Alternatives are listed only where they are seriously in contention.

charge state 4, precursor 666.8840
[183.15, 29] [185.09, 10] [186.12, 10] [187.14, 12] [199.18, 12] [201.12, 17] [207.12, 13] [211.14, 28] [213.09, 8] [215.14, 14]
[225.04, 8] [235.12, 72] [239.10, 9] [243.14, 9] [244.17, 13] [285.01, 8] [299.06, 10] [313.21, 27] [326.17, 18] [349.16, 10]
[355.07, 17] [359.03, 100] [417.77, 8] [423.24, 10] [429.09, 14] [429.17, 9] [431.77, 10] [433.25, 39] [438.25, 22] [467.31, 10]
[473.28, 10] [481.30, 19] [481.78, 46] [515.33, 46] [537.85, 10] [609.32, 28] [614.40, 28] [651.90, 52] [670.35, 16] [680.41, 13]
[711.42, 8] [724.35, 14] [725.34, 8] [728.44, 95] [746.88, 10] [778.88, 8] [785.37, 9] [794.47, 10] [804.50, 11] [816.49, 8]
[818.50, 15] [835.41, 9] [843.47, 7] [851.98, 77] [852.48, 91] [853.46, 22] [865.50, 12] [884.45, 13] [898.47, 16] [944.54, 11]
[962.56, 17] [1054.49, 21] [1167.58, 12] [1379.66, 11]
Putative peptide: RREPPLLVILDGVEDPHNVGAVLR (0.99)
Precursor mass error: +7.4 ppm
Explained intensity: 45%
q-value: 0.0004
Organism: Nitrospira moscoviensis
Precursor neutral mass: 2663.507 Da
Peak identities: 313.21 is b2+; 349.16 is internal-PHN; 431.77 is b7++; 433.25 is y8++; 481.30 is b8++; 481.78 is y9++; 515.33 is y5+; 537.85 is b9++; 614.40 is y6+; 651.90 is b11++; 680.41 is b12++; 711.42 is y7-NH3+; 728.44 is y7+; 794.47 is b14++; 843.47 is b15-NH3++; 851.98 is b15++; 852.48 is b15++ M+1; 865.50 is y8+; 962.56 is y9+

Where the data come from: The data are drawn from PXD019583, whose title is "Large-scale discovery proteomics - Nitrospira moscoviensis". This one is from Nitrospira moscoviensis. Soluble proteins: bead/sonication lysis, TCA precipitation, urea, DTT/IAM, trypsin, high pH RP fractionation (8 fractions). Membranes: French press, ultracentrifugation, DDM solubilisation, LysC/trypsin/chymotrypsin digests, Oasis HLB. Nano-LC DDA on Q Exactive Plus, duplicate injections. Digestion protease: trypsin.